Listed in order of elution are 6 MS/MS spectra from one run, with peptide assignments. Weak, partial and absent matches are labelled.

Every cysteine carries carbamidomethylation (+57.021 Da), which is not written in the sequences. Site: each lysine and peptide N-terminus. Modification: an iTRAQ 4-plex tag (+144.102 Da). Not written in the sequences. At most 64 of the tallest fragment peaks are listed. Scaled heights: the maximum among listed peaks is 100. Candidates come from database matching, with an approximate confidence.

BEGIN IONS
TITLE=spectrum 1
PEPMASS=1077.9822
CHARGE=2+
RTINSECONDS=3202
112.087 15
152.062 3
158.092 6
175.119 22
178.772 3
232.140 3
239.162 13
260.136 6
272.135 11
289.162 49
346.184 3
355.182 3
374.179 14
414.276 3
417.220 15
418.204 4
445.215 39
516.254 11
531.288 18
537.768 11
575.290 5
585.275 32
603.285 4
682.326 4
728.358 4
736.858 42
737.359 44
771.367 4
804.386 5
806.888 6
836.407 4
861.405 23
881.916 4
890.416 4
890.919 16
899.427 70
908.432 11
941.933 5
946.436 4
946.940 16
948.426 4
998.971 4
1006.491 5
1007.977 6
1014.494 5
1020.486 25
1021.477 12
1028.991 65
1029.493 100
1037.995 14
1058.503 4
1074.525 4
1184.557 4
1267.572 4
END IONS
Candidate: DGGAAS[Phospho]PATEGRGGSEIEGGR (confidence 0.75); else DGGAASPAT[Phospho]EGRGGSEIEGGR (confidence 0.20)
Marked peaks (first sequence): 112.087 -> R-NH3 immonium, 158.092 -> y(1)-NH3, 175.119 -> y(1), 232.140 -> y(2), 260.136 -> b(1), 272.135 -> y(3)-NH3, 289.162 -> y(3), 346.184 -> a(3), 374.179 -> b(3), 417.220 -> a(4), 418.204 -> y(4), 445.215 -> b(4), 516.254 -> b(5), 531.288 -> y(5), 537.768 -> y(11)++, 585.275 -> b(6)-H3PO4, 682.326 -> b(7)-H3PO4, 736.858 -> y(15)++, 737.359 -> y(15)++ 13C, 771.367 -> y(16)-H3PO4++, 804.386 -> y(8), 806.888 -> y(17)-H3PO4++, 861.405 -> y(9), 899.427 -> y(20)-H3PO4++, 941.933 -> b(20)-H3PO4++, 1028.991 -> prec-H3PO4++, 1029.493 -> prec-H3PO4++ 13C, 1074.525 -> y(11)

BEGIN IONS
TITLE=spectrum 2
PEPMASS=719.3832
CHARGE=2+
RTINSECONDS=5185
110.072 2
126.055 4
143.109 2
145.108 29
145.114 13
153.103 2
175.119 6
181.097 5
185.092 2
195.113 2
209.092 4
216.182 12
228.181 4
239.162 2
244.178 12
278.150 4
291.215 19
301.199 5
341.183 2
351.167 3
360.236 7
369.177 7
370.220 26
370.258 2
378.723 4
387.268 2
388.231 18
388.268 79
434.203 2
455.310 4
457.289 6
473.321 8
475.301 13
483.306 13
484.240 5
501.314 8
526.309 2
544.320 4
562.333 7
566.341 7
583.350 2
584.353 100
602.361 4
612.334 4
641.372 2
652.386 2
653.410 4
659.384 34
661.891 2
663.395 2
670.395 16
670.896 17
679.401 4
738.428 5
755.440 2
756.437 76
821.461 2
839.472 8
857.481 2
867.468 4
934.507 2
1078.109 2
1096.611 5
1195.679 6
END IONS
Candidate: VGSLT[Phospho]PPSSPK (confidence 0.95)
Marked peaks: 145.108 -> tag ion, 185.092 -> PS internal, 195.113 -> PP internal, 216.182 -> a(1), 244.178 -> b(1), 291.215 -> y(1), 301.199 -> b(2), 360.236 -> a(3), 369.177 -> PPSS internal, 370.220 -> b(3)-H2O, 370.258 -> y(2)-H2O, 378.723 -> y(6)++, 388.231 -> b(3), 388.268 -> y(2), 457.289 -> y(3)-H2O, 473.321 -> a(4), 475.301 -> y(3), 483.306 -> b(4)-H2O, 501.314 -> b(4), 544.320 -> y(4)-H2O, 562.333 -> y(4), 584.353 -> b(5)-H3PO4, 641.372 -> y(5)-H2O, 659.384 -> y(5), 670.395 -> prec-H3PO4++, 670.896 -> prec-H3PO4++ 13C, 738.428 -> y(6)-H2O, 756.437 -> y(6), 839.472 -> y(7)-H3PO4, 1096.611 -> y(10)-H3PO4

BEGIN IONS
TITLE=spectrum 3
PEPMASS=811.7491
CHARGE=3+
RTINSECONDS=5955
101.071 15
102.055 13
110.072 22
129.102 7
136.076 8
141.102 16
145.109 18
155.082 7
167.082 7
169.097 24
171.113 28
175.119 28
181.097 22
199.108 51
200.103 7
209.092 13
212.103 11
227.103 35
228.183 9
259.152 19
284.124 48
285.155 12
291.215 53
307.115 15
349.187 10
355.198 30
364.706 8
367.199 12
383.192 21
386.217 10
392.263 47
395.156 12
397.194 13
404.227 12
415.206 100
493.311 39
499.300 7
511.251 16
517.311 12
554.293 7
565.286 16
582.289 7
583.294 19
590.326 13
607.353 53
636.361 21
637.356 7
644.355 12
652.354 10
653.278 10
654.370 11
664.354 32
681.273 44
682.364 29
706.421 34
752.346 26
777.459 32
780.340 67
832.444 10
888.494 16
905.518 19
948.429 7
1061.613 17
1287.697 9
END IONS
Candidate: NSS[Phospho]PAVPAPTPEGVQAVNTTK (confidence 0.80); else NS[Phospho]SPAVPAPTPEGVQAVNTTK (confidence 0.15)
Marked peaks (first sequence): 101.071 -> Q immonium, 102.055 -> E immonium, 141.102 -> PA-CO internal, 145.109 -> tag ion, 169.097 -> PA internal, 171.113 -> AV internal, 181.097 -> PT-H2O internal, 199.108 -> PT internal, 200.103 -> QA internal, 209.092 -> PE-H2O internal, 227.103 -> PE internal, 259.152 -> b(1), 284.124 -> PEG internal, 285.155 -> GVQ internal, 291.215 -> y(1), 367.199 -> PAPT internal, 383.192 -> PEGV internal, 392.263 -> y(2), 415.206 -> b(3)-H3PO4, 493.311 -> y(3), 511.251 -> PEGVQ internal, 582.289 -> PEGVQA internal, 583.294 -> b(5)-H3PO4, 590.326 -> y(4)-NH3, 607.353 -> y(4), 644.355 -> y(11)++, 653.278 -> a(5), 681.273 -> b(5), 682.364 -> b(6)-H3PO4, 706.421 -> y(5), 752.346 -> a(6), 777.459 -> y(6), 780.340 -> b(6), 888.494 -> y(7)-NH3, 905.518 -> y(7), 948.429 -> b(8), 1061.613 -> y(9), 1287.697 -> y(11)

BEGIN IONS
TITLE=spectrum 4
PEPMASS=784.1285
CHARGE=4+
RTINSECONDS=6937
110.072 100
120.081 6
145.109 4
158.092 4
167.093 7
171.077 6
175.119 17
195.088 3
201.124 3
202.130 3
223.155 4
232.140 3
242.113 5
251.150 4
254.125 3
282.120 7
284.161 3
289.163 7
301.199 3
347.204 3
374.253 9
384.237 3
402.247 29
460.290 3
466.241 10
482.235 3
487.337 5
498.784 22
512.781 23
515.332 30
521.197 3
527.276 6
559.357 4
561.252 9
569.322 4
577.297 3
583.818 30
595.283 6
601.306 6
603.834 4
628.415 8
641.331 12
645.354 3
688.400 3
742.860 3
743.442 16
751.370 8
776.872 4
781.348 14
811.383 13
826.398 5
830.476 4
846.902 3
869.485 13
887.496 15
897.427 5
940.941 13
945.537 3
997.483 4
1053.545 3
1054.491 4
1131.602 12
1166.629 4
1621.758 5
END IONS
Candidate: GSIILDSGHLSTASSS[Phospho]DDLKGEEGSFR (confidence 0.35); else GSIILDSGHLSTASS[Phospho]SDDLKGEEGSFR (confidence 0.35); else GSIILDSGHLS[Phospho]TASSSDDLKGEEGSFR (confidence 0.20)
Marked peaks (first sequence): 110.072 -> H immonium, 120.081 -> F immonium, 145.109 -> tag ion, 158.092 -> y(1)-NH3, 167.093 -> GH-CO internal, 175.119 -> y(1), 195.088 -> GH internal, 201.124 -> SI internal, 202.130 -> b(1), 223.155 -> HL-CO internal, 251.150 -> HL internal, 282.120 -> SGH internal, 289.163 -> b(2), 374.253 -> a(3), 384.237 -> b(3)-H2O, 402.247 -> b(3), 466.241 -> y(4), 487.337 -> a(4), 512.781 -> b(9)++, 515.332 -> b(4), 527.276 -> y(8)++, 569.322 -> b(10)++, 583.818 -> y(9)++, 595.283 -> y(5), 603.834 -> b(11)-H2O++, 628.415 -> b(5), 641.331 -> y(10)++, 743.442 -> b(6), 776.872 -> y(13)-H3PO4++, 781.348 -> y(7), 830.476 -> b(7), 869.485 -> b(8)-H2O, 887.496 -> b(8), 1053.545 -> y(8), 1166.629 -> y(9)

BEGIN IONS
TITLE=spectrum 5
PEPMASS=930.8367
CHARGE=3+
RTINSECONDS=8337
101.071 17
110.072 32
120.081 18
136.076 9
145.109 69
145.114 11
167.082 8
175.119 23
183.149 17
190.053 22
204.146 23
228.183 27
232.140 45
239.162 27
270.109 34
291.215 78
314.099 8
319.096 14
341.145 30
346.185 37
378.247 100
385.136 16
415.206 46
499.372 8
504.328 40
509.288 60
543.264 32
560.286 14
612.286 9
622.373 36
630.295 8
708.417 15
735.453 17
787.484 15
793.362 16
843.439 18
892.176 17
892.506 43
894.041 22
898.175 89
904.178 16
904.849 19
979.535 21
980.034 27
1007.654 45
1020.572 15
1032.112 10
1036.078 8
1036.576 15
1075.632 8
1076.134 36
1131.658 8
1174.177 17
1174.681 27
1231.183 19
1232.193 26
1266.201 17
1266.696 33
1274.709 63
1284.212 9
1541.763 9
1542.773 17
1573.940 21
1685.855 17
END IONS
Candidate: SNS[Phospho]QSYIGRPIQLDKLLMSK (confidence 0.90); else SNSQS[Phospho]YIGRPIQLDKLLMSK (confidence 0.05)
Marked peaks (first sequence): 101.071 -> Q immonium, 136.076 -> Y immonium, 145.109 -> tag ion, 204.146 -> a(1), 232.140 -> b(1), 291.215 -> y(1), 346.185 -> b(2), 378.247 -> y(2), 415.206 -> b(3)-H3PO4, 499.372 -> KLL internal, 504.328 -> y(6)++, 509.288 -> y(3), 543.264 -> b(4)-H3PO4, 560.286 -> b(9)-H3PO4++, 622.373 -> y(4), 630.295 -> b(5)-H3PO4, 735.453 -> y(5), 787.484 -> y(11)++, 793.362 -> b(6)-H3PO4, 843.439 -> b(14)-H3PO4++, 894.041 -> y(13)++, 898.175 -> prec-H3PO4+++, 979.535 -> b(15)-H3PO4++, 980.034 -> b(15)-H3PO4++ 13C, 1007.654 -> y(6), 1032.112 -> y(15)++, 1036.078 -> b(16)-H3PO4++, 1036.576 -> b(16)-H3PO4++ 13C, 1075.632 -> y(16)++, 1174.177 -> y(18)-H3PO4++, 1174.681 -> y(18)-H3PO4++ 13C, 1231.183 -> y(19)-H3PO4++, 1573.940 -> y(11), 1685.855 -> b(14)-H3PO4

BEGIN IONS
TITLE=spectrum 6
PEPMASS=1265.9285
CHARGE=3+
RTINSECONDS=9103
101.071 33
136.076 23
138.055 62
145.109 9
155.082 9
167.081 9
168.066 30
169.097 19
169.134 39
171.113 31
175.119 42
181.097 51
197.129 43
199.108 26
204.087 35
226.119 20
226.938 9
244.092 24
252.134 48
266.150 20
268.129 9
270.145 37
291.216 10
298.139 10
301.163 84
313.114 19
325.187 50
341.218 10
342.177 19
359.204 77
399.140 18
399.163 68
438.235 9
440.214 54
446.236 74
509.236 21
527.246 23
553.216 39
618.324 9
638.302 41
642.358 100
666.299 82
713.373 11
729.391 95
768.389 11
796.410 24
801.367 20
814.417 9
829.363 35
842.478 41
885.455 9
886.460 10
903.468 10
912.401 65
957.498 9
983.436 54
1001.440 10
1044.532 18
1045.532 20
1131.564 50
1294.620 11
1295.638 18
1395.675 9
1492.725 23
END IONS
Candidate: SS[Phospho]PGLYTAPVQDSLQPTAVS[Phospho]PTYSSDISPVSPSR (confidence 0.45); else SS[Phospho]PGLYTAPVQDS[Phospho]LQPTAVSPTYSSDISPVSPSR (confidence 0.20); else SS[Phospho]PGLYT[Phospho]APVQDSLQPTAVSPTYSSDISPVSPSR (confidence 0.20); else SS[Phospho]PGLYTAPVQDSLQPT[Phospho]AVSPTYSSDISPVSPSR (confidence 0.05)
Marked peaks (first sequence): 101.071 -> Q immonium, 136.076 -> Y immonium, 145.109 -> tag ion, 155.082 -> PG internal, 169.097 -> AP internal, 169.134 -> PV-CO internal, 171.113 -> GL internal, 175.119 -> y(1), 181.097 -> PT-H2O internal, 197.129 -> PV internal, 199.108 -> PT internal, 226.119 -> QP internal, 244.092 -> QD internal, 252.134 -> TAP-H2O internal, 270.145 -> TAP internal, 301.163 -> b(2)-H3PO4, 325.187 -> PVQ internal, 342.177 -> y(3)-NH3, 359.204 -> y(3), 399.140 -> b(2), 440.214 -> PVQD internal, 446.236 -> y(4), 527.246 -> PVQDS internal, 553.216 -> b(4), 638.302 -> a(5), 642.358 -> y(6), 666.299 -> b(5), 729.391 -> y(7), 801.367 -> a(6), 829.363 -> b(6), 842.478 -> y(8), 903.468 -> b(8)-H3PO4, 912.401 -> b(7)-H2O, 957.498 -> y(9), 983.436 -> b(8)-H2O, 1001.440 -> b(8), 1044.532 -> y(10), 1045.532 -> y(10) 13C, 1131.564 -> y(11), 1294.620 -> y(12), 1395.675 -> y(13), 1492.725 -> y(14)

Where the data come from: Source organism: Mus musculus. Conditions of this sample: material: primary astrocytes; extract: singly phosphorylated peptides; fraction: 2. Peptides were generated by digestion with trypsin. Spectra were acquired on Q Exactive.